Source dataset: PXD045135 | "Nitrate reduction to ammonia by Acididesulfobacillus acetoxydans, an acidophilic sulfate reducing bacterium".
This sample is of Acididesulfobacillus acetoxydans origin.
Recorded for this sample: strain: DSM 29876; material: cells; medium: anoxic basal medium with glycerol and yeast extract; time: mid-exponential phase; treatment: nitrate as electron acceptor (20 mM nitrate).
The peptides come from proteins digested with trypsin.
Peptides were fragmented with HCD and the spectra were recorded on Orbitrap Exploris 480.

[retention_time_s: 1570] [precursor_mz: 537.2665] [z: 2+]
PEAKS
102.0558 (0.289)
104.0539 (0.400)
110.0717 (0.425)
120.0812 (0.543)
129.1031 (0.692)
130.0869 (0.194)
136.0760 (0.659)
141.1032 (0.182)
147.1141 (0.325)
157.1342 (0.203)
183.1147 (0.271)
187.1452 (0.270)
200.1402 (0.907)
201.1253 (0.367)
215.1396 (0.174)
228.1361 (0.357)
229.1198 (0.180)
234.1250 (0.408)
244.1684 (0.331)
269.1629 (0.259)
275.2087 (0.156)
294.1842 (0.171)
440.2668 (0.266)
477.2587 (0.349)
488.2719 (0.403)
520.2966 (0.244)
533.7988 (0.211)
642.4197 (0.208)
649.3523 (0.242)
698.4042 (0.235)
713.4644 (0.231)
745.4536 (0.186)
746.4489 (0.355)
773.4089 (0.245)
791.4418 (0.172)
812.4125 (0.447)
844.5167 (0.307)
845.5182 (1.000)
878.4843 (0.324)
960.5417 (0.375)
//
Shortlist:
* NFYAHFFK (98%)
Molecular formula: C55H68N12O11
Theoretical neutral mass: 1072.5131 Da
Share of listed intensity explained: 30%
Bonds covered: 4 of 7
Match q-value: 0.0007
Protein match: ABC transporter periplasmic binding domain protein (DEACI_0593, A0A8S0XV21)
Taxon: Acididesulfobacillus acetoxydans
Ions assigned:
110.07 imm H
120.08 imm F
129.10 y1-18
130.09 y1-17
136.08 imm Y
147.11 y1
234.13 a2
294.18 y2
649.35 y5
812.41 y6